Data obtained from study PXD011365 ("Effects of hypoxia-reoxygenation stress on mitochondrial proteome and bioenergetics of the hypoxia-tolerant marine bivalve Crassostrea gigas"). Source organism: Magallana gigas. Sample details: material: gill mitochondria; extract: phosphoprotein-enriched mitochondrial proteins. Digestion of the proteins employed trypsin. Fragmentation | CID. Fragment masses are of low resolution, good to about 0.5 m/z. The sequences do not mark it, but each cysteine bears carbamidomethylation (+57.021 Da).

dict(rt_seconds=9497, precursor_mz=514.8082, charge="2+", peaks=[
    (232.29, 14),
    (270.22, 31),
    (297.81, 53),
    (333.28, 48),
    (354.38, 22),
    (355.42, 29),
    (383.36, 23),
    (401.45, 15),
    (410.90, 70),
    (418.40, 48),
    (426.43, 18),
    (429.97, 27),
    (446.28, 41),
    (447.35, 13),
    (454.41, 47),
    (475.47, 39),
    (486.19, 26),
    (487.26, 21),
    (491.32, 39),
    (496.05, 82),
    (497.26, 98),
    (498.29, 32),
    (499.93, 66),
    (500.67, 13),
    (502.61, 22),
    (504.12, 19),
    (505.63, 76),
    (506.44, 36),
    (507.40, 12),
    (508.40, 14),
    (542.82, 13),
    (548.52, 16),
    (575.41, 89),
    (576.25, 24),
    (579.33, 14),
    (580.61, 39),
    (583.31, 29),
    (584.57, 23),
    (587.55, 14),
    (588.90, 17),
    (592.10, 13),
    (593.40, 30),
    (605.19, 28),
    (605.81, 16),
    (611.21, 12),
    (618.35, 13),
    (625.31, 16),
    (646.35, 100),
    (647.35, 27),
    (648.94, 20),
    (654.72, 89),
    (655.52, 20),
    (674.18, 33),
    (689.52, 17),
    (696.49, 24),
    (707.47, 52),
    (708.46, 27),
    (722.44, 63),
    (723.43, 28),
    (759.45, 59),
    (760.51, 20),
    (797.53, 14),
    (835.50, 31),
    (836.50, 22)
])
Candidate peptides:
* LGVLAELTGR (99%)
Calculated monoisotopic mass: 1027.6026 Da
Cleavages seen: 7 of 9
Protein match: Pyruvate dehydrogenase E1 component subunit alpha (A0A8W8JG17)
Residues: 131-140
Order not shown by the fragments: L1-G2, G9-R10
Ions assigned: y6 = 646.35; y5 = 575.41; p-H2O^2 = 505.63; y7 = 759.45; y3 = 333.28; b5 = 454.41; y4 = 446.28; b3 = 270.22; b6 = 583.31; y6 isotope = 647.35; y8^2 = 429.97; b7 = 696.49; y5 isotope = 576.25; b4 = 383.36; y7 isotope = 760.51; y2 = 232.29; b8 = 797.53; y4 isotope = 447.35